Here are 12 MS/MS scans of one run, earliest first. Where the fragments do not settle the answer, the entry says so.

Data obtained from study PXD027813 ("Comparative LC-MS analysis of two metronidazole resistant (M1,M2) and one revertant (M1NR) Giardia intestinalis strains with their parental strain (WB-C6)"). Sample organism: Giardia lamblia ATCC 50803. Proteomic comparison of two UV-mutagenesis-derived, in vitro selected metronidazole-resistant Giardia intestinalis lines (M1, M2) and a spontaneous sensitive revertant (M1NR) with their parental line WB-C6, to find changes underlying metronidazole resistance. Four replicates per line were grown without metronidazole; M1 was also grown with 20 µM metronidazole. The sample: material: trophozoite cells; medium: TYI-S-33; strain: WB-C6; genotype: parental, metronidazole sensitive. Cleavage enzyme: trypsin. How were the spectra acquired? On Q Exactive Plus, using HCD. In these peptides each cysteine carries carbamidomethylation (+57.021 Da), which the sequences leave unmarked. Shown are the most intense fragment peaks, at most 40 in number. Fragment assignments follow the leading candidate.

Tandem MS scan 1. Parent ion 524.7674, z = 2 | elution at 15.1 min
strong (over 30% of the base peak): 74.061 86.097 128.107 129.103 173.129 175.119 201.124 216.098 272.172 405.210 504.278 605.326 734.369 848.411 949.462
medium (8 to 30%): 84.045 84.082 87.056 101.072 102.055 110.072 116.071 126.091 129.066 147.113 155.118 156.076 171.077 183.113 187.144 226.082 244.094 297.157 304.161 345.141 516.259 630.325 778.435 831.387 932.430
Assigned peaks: 175.119 y1; 304.161 y2; 405.210 y3; 504.278 y4; 605.326 y5; 734.369 y6; 848.411 y7; 949.462 y8; 201.124 b2; 831.387 y7-17; 932.430 y8-17; 183.113 b2-18; 297.157 b3-18; 173.129 a2; 516.259 precursor-17(2+); 216.098 internal TN; 226.082 internal NE-18; 244.094 internal NE; 345.141 internal TNE; 74.061 imm. T; 84.045 imm. E-18; 87.056 imm. N; 102.055 imm. E
Ranking:
1. VTNETVTER, probability 0.99
Theoretical neutral mass: 1047.5197 Da | Species: Giardia intestinalis

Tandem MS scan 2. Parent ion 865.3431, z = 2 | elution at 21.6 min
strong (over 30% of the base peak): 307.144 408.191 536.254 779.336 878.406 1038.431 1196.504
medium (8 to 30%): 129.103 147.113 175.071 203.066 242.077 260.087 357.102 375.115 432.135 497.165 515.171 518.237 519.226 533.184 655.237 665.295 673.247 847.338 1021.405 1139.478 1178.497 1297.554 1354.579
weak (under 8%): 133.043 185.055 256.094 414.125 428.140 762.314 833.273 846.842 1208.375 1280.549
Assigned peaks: 147.113 y1; 307.144 y2; 408.191 y3; 536.254 y4; 665.295 y5; 779.336 y6; 878.406 y7; 1038.431 y8; 1139.478 y9; 1196.504 y10; 1297.554 y11; 1354.579 y12; 203.066 b2; 260.087 b3; 375.115 b4; 432.135 b5; 533.184 b6; 129.103 y1-18; 518.237 y4-18; 519.226 y4-17; 762.314 y6-17; 1021.405 y8-17; 1178.497 y10-18; 185.055 b2-18; 242.077 b3-18; 357.102 b4-18; 414.125 b5-18; 515.171 b6-18; 673.247 b8-18; 833.273 b9-18; 175.071 a2; 133.043 imm. C(cam)
Ranking:
1. DSGDGTGTCVNEQTCK at M+1, probability 0.99
Theoretical neutral mass: 1727.6727 Da | Species: Giardia intestinalis

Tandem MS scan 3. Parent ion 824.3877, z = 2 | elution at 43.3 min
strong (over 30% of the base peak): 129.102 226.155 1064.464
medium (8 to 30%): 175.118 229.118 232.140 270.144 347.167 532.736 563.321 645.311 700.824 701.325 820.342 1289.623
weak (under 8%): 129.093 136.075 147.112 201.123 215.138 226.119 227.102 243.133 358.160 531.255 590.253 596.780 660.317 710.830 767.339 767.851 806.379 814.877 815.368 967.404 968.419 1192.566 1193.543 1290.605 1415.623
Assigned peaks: 175.118 y1; 232.140 y2; 347.167 y3; 590.253 y5; 820.342 y7; 967.404 y8; 1064.464 y9; 532.736 y9(2+); 1192.566 y10; 596.780 y10(2+); 1289.623 y11; 645.311 y11(2+); 767.339 y13(2+); 229.118 b2; 358.160 b3; 1415.623 b12; 700.824 y12-18(2+); 701.325 y12-17(2+); 201.123 a2; 814.877 precursor-18(2+); 815.368 precursor-17(2+); 226.155 internal PK; 227.102 internal EP
Ranking:
1. LDEPKPFTEQDDGR at M+1, probability 0.99
Theoretical neutral mass: 1645.7584 Da | Species: Giardia intestinalis

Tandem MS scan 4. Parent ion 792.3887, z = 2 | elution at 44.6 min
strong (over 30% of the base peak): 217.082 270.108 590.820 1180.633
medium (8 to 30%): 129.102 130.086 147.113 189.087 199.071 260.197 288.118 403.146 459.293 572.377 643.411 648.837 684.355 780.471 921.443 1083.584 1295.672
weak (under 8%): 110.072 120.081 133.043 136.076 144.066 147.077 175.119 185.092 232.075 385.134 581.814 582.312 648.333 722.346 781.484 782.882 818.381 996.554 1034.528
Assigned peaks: 147.113 y1; 260.197 y2; 459.293 y4; 572.377 y5; 643.411 y6; 780.471 y7; 996.554 y9; 1083.584 y10; 1180.633 y11; 590.820 y11(2+); 648.333 y12(2+); 217.082 b2; 288.118 b3; 403.146 b4; 129.102 y1-18; 130.086 y1-17; 581.814 y11-18(2+); 582.312 y11-17(2+); 199.071 b2-18; 270.108 b3-18; 385.134 b4-18; 189.087 a2; 782.882 precursor-18(2+); 185.092 internal PS; 110.072 imm. H; 648.837 y12(2+) isotope
Ranking:
1. DTADPSSEHALAQLK at M+1, probability 0.99
Theoretical neutral mass: 1581.7635 Da | Species: Giardia intestinalis

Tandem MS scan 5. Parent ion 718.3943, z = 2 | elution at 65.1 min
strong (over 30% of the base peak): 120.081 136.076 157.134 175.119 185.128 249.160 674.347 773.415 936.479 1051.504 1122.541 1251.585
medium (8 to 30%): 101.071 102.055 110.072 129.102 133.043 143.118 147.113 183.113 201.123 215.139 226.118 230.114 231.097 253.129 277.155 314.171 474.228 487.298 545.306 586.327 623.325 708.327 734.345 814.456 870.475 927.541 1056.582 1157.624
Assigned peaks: 175.119 y1; 487.298 y4; 814.456 y7; 927.541 y8; 1056.582 y9; 1157.624 y10; 277.155 b2; 249.160 a2; 101.071 imm. Q; 102.055 imm. E; 136.076 imm. Y
Ranking:
1. YLTEINNVQALR at M+2, probability 0.99
Theoretical neutral mass: 1432.7674 Da | Species: Giardia intestinalis

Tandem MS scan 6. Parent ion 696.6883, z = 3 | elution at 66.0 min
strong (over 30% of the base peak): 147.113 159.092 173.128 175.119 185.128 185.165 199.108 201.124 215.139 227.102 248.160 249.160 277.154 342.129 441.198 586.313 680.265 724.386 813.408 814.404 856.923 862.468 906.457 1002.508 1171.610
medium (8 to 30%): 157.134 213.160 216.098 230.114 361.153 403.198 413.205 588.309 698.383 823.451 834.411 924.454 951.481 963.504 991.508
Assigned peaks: 147.113 y1; 248.160 y2; 724.386 y6; 823.451 y7; 1171.610 y10; 586.313 y10(2+); 227.102 b2; 342.129 b3; 441.198 b4; 814.404 y14-17(2+); 199.108 a2; 413.205 a4; 361.153 internal VCT
Ranking:
1. PEDVCTVIPNHVYVVDTK at M+3, probability 0.90
Theoretical neutral mass: 2084.0248 Da | Species: Giardia intestinalis

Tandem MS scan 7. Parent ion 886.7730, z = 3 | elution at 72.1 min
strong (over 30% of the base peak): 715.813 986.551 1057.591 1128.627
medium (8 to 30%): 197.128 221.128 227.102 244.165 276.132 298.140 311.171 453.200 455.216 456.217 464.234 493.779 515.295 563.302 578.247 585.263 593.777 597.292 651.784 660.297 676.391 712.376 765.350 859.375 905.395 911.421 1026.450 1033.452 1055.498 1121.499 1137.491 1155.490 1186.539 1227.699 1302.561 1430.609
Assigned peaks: 464.234 y4; 563.302 y5; 676.391 y6; 986.551 y9; 493.779 y9(2+); 1057.591 y10; 1128.627 y11; 1227.699 y12; 585.263 b5; 1026.450 b9; 1155.490 b10; 578.247 b10(2+); 1302.561 b11; 651.784 b11(2+); 1430.609 b12; 715.813 b12(2+); 765.350 b13(2+); 1137.491 b10-18; 227.102 internal PE; 276.132 internal FQ; 311.171 internal PNV; 456.217 internal DPSR
Ranking:
1. EDPSRPESQEFQVAAPNVLVSTEK at M+1, probability 0.90
Theoretical neutral mass: 2656.2980 Da | Species: Giardia intestinalis

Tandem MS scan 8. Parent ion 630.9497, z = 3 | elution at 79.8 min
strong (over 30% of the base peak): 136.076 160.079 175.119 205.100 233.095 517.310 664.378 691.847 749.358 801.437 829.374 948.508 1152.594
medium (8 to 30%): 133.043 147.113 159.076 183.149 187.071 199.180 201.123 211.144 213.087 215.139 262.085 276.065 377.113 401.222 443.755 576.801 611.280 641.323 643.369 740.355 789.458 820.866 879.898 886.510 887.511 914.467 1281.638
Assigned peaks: 175.119 y1; 517.310 y4; 664.378 y5; 801.437 y6; 401.222 y6(2+); 948.508 y7; 1152.594 y9; 576.801 y9(2+); 1281.638 y10; 641.323 y10(2+); 691.847 y11(2+); 749.358 y12(2+); 829.374 y13(2+); 879.898 y14(2+); 233.095 b2; 740.355 y12-18(2+); 820.866 y13-17(2+); 205.100 a2; 159.076 internal EG-28; 187.071 internal EG; 262.085 internal TC; 276.065 internal CD; 377.113 internal TCD; 133.043 imm. C(cam)
Ranking:
1. MTCDTEGFFHFTQIR at M+1, probability 0.70
2. MTCDTEGFFHFTQLR at M+1, probability 0.30
The I/L forms fit the peaks equally well.

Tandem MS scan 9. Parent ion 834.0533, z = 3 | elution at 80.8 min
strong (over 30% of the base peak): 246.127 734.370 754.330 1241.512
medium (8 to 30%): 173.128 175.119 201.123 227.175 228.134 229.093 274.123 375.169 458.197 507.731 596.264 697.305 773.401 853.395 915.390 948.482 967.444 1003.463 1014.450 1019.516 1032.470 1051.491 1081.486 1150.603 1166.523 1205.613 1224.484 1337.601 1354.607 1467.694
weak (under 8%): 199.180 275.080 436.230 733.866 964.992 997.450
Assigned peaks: 175.119 y1; 436.230 y3; 596.264 y4; 697.305 y5; 754.330 y6; 853.395 y7; 967.444 y8; 1081.486 y9; 1241.512 y10; 1354.607 y11; 1467.694 y12; 274.123 b2; 375.169 b3; 1032.470 b10; 1224.484 y10-17; 915.390 b9-18; 1014.450 b10-18; 246.127 a2; 173.128 internal TV-28; 199.180 internal IL-28; 201.123 internal TV; 227.175 internal IL; 229.093 internal NN; 275.080 internal CN
Ranking:
1. CLTDSTGPTVILCNNVGTCNFR at M+1, probability 0.99
Theoretical neutral mass: 2498.1352 Da | Species: Giardia intestinalis

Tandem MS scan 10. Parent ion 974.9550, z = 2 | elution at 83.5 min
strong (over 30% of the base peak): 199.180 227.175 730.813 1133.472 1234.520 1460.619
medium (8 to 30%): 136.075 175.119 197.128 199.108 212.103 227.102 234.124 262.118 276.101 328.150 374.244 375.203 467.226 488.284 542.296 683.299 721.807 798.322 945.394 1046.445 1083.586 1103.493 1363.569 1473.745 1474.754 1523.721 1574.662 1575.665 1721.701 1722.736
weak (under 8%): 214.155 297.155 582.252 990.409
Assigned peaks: 175.119 y1; 467.226 y3; 582.252 y4; 683.299 y5; 798.322 y6; 945.394 y7; 1046.445 y8; 1133.472 y9; 1234.520 y10; 1363.569 y11; 1460.619 y12; 730.813 y12(2+); 1574.662 y13; 227.175 b2; 374.244 b3; 488.284 b4; 721.807 y12-18(2+); 199.180 a2; 199.108 internal PE-28; 212.103 internal NP; 227.102 internal PE; 234.124 internal FN-28; 262.118 internal FN; 328.150 internal PET; 375.203 internal LFN; 136.075 imm. Y; 1575.665 y13 isotope
Ranking:
1. ILFNPETSTFDTDYER at M+1, probability 0.99
Theoretical neutral mass: 1946.8898 Da | Species: Giardia intestinalis

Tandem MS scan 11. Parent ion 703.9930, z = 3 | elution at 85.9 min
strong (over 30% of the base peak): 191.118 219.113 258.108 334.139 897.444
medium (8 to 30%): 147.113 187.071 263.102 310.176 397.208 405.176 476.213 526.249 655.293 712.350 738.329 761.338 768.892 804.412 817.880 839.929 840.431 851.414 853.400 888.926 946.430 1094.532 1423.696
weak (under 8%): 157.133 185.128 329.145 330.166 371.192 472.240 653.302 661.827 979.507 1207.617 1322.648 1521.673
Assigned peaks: 147.113 y1; 310.176 y2; 397.208 y3; 526.249 y4; 655.293 y5; 653.302 y10(2+); 1521.673 y12; 761.338 y12(2+); 817.880 y13(2+); 853.400 y14(2+); 888.926 y15(2+); 946.430 y16(2+); 219.113 b2; 334.139 b3; 405.176 b4; 476.213 b5; 738.329 y6-98; 851.414 y7-98; 979.507 y8-98; 1094.532 y9-98; 1207.617 y10-98; 1322.648 y11-98; 661.827 y11-98(2+); 1423.696 y12-98; 712.350 y12-98(2+); 768.892 y13-98(2+); 804.412 y14-98(2+); 839.929 y15-98(2+); 897.444 y16-98(2+); 191.118 a2; 157.133 internal AI-28; 185.128 internal AI; 187.071 internal DA; 258.108 internal DAA; 263.102 internal FD; 330.166 internal ITD; 371.192 internal DAAI; 472.240 internal DLDK; 840.431 y15-98(2+) isotope
Ranking:
1. AFDAAITDLDKLT(ph)EESYK, probability 0.98
Theoretical neutral mass: 2108.9555 Da | Species: Giardia intestinalis

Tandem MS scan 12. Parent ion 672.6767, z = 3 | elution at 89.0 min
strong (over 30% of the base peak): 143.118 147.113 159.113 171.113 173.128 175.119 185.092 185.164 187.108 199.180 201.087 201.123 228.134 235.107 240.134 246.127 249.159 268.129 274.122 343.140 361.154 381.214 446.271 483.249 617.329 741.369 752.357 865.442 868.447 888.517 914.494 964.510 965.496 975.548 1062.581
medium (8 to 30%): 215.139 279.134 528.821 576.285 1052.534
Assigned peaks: 147.113 y1; 868.447 y8; 965.496 y9; 483.249 y9(2+); 1052.534 y10; 201.123 y2-17; 249.159 a2
Ranking:
1. IYMSNLQLSPSFSTDIAK at M+1, probability 0.60
2. anything else, probability 0.40